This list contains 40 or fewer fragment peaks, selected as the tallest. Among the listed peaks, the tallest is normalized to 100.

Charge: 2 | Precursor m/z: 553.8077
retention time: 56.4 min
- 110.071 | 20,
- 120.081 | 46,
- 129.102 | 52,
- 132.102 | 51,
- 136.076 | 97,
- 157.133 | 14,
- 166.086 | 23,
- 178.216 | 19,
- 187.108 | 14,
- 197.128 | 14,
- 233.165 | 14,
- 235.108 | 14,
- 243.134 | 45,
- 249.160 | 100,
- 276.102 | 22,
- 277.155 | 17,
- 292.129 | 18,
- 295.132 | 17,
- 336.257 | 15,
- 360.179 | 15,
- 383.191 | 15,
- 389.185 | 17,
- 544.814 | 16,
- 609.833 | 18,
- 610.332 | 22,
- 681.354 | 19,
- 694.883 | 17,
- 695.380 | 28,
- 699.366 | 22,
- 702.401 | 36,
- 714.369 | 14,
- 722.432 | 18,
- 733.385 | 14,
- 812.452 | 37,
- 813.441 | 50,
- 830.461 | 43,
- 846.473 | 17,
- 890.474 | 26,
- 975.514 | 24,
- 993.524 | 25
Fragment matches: y1 132.102; y6 702.401; y7 830.461; y8 993.524; b2 277.155; b7 846.473; b8 975.514; y2-H2O 243.134; y7-H2O 812.452; y7-NH3 813.441; a2 249.160; int YQ 292.129; Y immonium 136.076
Shortlist:
1. LYQKIAEEI [secure]
Modifications: none; Chemical formula: C51H83N11O16; Explained intensity: 51%; Backbone bonds with an ion: 5 of 8; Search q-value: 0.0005; Taxon: Homo sapiens

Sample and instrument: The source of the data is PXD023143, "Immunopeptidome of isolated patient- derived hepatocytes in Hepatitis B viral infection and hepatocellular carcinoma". Taxon: Homo sapiens. Sample details: extract: HLA-I bound peptides (immunoprecipitation). No protease step here; the peptides were measured undigested. Fragmentation: HCD; instrument: Orbitrap Fusion Lumos.